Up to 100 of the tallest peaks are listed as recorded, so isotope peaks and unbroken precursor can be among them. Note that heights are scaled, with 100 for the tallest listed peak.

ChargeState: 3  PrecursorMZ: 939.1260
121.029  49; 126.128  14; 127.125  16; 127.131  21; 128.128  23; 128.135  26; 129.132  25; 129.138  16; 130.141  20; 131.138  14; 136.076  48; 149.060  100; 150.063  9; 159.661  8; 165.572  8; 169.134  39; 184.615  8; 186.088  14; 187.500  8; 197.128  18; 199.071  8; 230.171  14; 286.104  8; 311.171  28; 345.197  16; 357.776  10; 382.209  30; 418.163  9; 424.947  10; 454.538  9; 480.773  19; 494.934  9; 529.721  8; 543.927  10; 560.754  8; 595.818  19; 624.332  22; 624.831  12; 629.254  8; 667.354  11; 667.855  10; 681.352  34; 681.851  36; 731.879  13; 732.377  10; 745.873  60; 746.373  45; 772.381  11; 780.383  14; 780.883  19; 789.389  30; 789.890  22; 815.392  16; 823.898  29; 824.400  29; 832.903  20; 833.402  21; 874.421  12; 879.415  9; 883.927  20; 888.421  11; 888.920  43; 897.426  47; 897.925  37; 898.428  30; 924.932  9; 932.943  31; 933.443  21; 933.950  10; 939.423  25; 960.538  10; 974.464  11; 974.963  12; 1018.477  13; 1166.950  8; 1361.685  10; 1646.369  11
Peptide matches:
#1 [TMT6plex]-DK[TMT6plex]EETEGNESSEATSPVNAIYS | 90%
Mods: a TMT 6/10/11-plex tag on the N-terminus and a TMT 6/10/11-plex tag on K2
Molecular formula: C112[13C]8H189N27[15N]2O48
Mass error: +4.0 ppm
Explained intensity: 71%
Backbone bonds with an ion: 10 of 21
Specificity: one end was not made by the enzyme
Annotated peaks: 345.20 b(1), 960.54 b(4), 480.77 b(4)++, 595.82 b(6)++, 624.33 b(7)++, 1361.69 b(8), 681.35 b(8)++, 745.87 b(9)++, 789.39 b(10)++, 832.90 b(11)++, 897.43 b(12)++, 932.94 b(13)++, 780.38 b(10)-H2O++, 823.90 b(11)-H2O++, 888.42 b(12)-H2O++, 888.92 b(12)-NH3++, 974.46 b(14)-H2O++, 1018.48 b(15)-NH3++, 169.13 internal PV-CO, 186.09 internal NA, 197.13 internal PV, 311.17 internal PVN, 382.21 internal PVNA, 136.08 Imm-Y, 230.17 whole tag, 126.13 reporter, 127.13 reporter, 127.13 reporter, 128.13 reporter, 128.14 reporter, 129.13 reporter, 129.14 reporter, 130.14 reporter, 131.14 reporter, 624.83 b(7)++ M+1, 681.85 b(8)++ M+1, 746.37 b(9)++ M+1, 780.88 b(10)-H2O++ M+1, 789.89 b(10)++ M+1, 824.40 b(11)-H2O++ M+1, 833.40 b(11)++ M+1, 897.93 b(12)++ M+1, 898.43 b(12)++ M+2, 933.44 b(13)++ M+1, 933.95 b(13)++ M+2, 974.96 b(14)-H2O++ M+1

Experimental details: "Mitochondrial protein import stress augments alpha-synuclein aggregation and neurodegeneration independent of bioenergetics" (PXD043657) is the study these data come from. organism=Mus musculus. Conditions of this sample: material: spinal cord, Triton X-100 insoluble fraction; extract: 0.5% Triton X-100 insoluble fraction. The peptides result from digestion with trypsin. The mass spectrometer used for acquisition was Orbitrap Fusion Lumos.